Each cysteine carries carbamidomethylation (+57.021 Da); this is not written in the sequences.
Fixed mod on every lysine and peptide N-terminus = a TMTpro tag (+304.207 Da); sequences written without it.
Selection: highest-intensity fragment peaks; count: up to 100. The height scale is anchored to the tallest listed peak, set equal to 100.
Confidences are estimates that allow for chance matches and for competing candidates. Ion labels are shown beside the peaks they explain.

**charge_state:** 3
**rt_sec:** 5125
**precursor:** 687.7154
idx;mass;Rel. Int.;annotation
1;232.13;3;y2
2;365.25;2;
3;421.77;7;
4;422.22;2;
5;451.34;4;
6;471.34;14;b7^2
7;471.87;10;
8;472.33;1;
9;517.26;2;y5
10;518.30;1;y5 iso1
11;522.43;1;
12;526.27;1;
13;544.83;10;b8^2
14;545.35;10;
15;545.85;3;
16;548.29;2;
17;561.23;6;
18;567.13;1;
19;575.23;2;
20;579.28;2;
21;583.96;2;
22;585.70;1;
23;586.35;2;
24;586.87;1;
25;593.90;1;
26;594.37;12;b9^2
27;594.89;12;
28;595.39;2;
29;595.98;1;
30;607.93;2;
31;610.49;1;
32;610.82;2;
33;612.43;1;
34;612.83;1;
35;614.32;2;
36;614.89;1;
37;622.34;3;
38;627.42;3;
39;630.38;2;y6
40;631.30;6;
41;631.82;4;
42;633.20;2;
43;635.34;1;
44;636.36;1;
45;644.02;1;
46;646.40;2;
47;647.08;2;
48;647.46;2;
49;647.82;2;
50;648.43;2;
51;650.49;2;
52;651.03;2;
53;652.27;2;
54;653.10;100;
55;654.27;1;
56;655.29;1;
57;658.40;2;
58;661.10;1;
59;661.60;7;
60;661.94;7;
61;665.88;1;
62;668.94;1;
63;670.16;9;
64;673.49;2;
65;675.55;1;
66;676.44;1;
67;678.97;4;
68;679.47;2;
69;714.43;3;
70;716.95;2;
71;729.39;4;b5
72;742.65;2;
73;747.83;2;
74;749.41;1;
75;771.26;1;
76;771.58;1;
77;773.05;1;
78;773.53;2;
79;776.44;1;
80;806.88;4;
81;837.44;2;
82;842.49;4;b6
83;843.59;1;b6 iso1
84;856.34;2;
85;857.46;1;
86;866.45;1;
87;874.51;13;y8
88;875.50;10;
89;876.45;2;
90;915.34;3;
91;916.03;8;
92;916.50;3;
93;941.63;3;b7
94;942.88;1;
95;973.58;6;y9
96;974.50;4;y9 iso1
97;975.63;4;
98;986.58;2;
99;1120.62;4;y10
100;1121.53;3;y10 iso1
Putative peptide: ANAPAIVFVDEIDAVGR, probability 90%
Formula: C86[13C]7H150N22[15N]2O28
Monoisotopic mass: 2060.1227 Da
Mass error: +0.8 ppm
Explained intensity: 21%
Cleavages seen: 8 of 16
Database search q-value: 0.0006
Precursor neutral mass: 2060.124 Da
Order taken from the database: A1-A5, D10-E11, D13-V15, G16-R17

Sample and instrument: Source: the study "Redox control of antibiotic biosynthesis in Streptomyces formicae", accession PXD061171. Sample from Streptomyces formicae. Proteolysis: trypsin. Fragment spectra were generated by CID and measured on Orbitrap Eclipse. Fragment tolerance: 0.5 m/z.